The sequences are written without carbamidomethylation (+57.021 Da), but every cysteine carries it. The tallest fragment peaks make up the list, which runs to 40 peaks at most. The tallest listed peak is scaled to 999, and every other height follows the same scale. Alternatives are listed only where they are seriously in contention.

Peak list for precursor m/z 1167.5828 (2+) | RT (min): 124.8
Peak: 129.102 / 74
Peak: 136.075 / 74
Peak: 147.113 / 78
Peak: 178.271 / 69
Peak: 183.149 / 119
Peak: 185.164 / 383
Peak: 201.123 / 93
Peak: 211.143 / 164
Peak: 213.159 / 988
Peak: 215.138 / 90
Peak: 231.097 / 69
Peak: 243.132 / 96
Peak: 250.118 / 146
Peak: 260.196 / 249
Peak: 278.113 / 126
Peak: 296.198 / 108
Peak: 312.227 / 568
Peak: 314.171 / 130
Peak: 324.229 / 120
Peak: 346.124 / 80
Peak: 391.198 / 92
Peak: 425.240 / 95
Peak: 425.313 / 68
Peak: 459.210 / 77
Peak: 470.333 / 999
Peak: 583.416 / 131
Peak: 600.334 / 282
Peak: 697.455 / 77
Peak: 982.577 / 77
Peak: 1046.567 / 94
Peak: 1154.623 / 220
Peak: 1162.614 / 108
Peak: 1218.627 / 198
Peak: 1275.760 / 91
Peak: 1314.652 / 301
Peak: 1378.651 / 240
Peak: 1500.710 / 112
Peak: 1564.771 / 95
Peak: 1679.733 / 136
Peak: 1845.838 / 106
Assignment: VLVITEDWCGDAM(ox)MNLPILK - 50% or VLVITEDWCGDAMM(ox)NLPILK - 45%
The peaks do not settle the modification site.
Observed mass: 2333.151 Da
Marked peaks under the best match:
Peak: 129.102 / 74 y(1)-18
Peak: 136.075 / 74 ?
Peak: 147.113 / 78 y(1)
Peak: 178.271 / 69 ?
Peak: 183.149 / 119 int LP-28
Peak: 185.164 / 383 a(2)
Peak: 201.123 / 93 ?
Peak: 211.143 / 164 int LP
Peak: 213.159 / 988 b(2)
Peak: 215.138 / 90 int IT
Peak: 231.097 / 69 int TE
Peak: 243.132 / 96 ?
Peak: 250.118 / 146 ?
Peak: 260.196 / 249 y(2)
Peak: 278.113 / 126 ?
Peak: 296.198 / 108 ?
Peak: 312.227 / 568 b(3)
Peak: 314.171 / 130 ?
Peak: 324.229 / 120 int LPI
Peak: 346.124 / 80 int TED
Peak: 391.198 / 92 ?
Peak: 425.240 / 95 ?
Peak: 425.313 / 68 b(4)
Peak: 459.210 / 77 int ITED
Peak: 470.333 / 999 y(4)
Peak: 583.416 / 131 y(5)
Peak: 600.334 / 282 ?
Peak: 697.455 / 77 y(6)
Peak: 982.577 / 77 y(9)-64
Peak: 1046.567 / 94 y(9)
Peak: 1154.623 / 220 y(11)-64
Peak: 1162.614 / 108 ?
Peak: 1218.627 / 198 y(11)
Peak: 1275.760 / 91 ?
Peak: 1314.652 / 301 y(12)-64
Peak: 1378.651 / 240 y(12)
Peak: 1500.710 / 112 ?
Peak: 1564.771 / 95 ?
Peak: 1679.733 / 136 ?
Peak: 1845.838 / 106 y(16)-64

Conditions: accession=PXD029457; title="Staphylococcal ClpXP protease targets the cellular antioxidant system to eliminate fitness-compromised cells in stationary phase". The analysed material came from Staphylococcus aureus. Digestion protease: trypsin. MS instrument: Orbitrap Fusion Lumos.